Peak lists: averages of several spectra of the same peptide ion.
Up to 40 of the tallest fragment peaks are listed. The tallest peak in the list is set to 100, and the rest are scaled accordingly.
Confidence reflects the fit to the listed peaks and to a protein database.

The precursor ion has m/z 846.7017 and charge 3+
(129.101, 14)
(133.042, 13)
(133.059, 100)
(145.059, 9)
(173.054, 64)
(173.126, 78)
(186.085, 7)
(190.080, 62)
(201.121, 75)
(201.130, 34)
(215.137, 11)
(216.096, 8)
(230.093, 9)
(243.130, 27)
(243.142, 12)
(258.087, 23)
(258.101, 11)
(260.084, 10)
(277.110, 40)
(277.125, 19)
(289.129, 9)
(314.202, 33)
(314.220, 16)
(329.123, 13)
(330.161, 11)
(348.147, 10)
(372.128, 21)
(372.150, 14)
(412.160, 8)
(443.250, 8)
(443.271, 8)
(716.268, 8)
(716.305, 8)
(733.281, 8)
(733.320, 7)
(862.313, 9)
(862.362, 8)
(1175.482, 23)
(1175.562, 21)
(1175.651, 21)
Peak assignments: 133.042 is C(cam) immonium, 133.059 is y1, 145.059 is int(SG), 173.054 is y2-NH3, 173.126 is a2, 186.085 is int(NA), 190.080 is y2, 201.121 is b2, 215.137 is int(LE-CO), 216.096 is int(TN), 230.093 is int(PC[Carbamidomethyl]-CO), 243.130 is int(LE), 258.087 is int(PC[Carbamidomethyl]), 260.084 is y3-NH3, 277.110 is y3, 289.129 is int(C[Carbamidomethyl]K), 314.202 is b3, 329.123 is int(PC[Carbamidomethyl]A), 330.161 is int(LES), 348.147 is y4, 372.128 is int(PC[Carbamidomethyl]N), 443.250 is b4
Potential peptides:
1. SLLESEDC[Carbamidomethyl]KLPC[Carbamidomethyl]NPC[Carbamidomethyl]ATTNASGN	probable
Modified residues: carbamidomethylation on C8, carbamidomethylation on C12 and carbamidomethylation on C15; Molecular formula: C100H164N30O41S3; Calculated monoisotopic mass: 2537.0832 Da; Explained intensity: 72%; Source protein: Keratin, type I cuticular Ha4 (KRT34, O76011); Location: 358-380; Species: Homo sapiens; Order not shown by the fragments: S1-L2, S5-N19

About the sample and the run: This sample is of Homo sapiens origin. Fragmentation technique: HCD.